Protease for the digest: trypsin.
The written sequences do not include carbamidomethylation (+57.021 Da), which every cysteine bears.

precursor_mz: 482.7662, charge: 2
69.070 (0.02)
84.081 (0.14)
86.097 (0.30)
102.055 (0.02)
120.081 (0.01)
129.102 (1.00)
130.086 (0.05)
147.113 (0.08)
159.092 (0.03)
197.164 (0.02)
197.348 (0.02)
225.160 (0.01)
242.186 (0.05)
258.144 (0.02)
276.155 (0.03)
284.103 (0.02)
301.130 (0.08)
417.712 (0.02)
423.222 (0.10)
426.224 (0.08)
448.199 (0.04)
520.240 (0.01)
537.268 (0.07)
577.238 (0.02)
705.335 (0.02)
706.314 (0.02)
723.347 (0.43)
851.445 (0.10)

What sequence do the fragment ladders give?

Since the precursor at m/z 482.7662 has charge 2+, its neutral mass is 963.518 Da.

y series, read from the C-terminus, starting from water plus a proton (19.018):
y1 147.113: +128.095 = K
y2 276.155: +129.042 = E
y3 423.222: +147.067 = F
y4 537.268: +114.046 = N
y5 723.347: +186.079 = W
y6 851.445: +128.098 = K
MH+ exceeds the last y ion by 113.08, corresponding to L/I

Answer: the peptide is IKWNFEK, with calculated mass 963.518 Da. Caveat: nothing in these steps tells L from I.

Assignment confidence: 99%
Peak identities:
ion	m/z
K-NH3 immonium	84.08
L/I immonium	86.10
E immonium	102.06
F immonium	120.08
y1-H2O	129.10
y1-NH3	130.09
y1	147.11
W immonium	159.09
b2-NH3	225.16
b2	242.19
y2-H2O	258.14
y2	276.16
internal WN	301.13
y6-NH3++	417.71
y3	423.22
y6++	426.22
internal WNF	448.20
y4-NH3	520.24
y4	537.27
internal WNFE	577.24
y5-H2O	705.34
y5-NH3	706.31
y5	723.35
y6	851.45